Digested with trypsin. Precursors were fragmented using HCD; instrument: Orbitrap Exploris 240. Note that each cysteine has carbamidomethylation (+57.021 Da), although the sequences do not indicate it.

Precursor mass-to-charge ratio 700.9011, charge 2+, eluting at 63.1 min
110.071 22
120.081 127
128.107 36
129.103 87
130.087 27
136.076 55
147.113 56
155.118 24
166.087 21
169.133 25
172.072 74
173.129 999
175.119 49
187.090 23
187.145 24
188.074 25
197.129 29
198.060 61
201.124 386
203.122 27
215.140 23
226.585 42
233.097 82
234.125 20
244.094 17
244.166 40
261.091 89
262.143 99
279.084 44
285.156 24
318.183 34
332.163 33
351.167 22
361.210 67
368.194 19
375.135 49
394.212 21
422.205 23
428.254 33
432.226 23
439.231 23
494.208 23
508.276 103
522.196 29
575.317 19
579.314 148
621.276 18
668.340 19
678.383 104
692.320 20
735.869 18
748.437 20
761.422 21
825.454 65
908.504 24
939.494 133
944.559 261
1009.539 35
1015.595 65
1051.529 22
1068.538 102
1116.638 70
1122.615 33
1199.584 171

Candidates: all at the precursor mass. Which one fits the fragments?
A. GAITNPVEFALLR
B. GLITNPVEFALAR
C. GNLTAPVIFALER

C
A count of matched b and y ions gives 3 for A, 1 for B and 7 for C.

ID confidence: 0.99
Ion assignments: 120.081 = immonium F; 172.072 = b2; 175.119 = y1; 285.156 = b3; 368.194 = b4-H2O; 439.231 = b5-H2O; 748.437 = y6; 944.559 = y8; 1015.595 = y9; 1116.638 = y10
Likely also present: M[Oxidation]MLTFSVFPSPK/2 at m/z 700.85, with 147.113 = y1; 244.166 = y2; 279.084 = b2; 428.254 = y4; 575.317 = y5; 761.422 = y7; 1009.539 = y9; 1122.615 = y10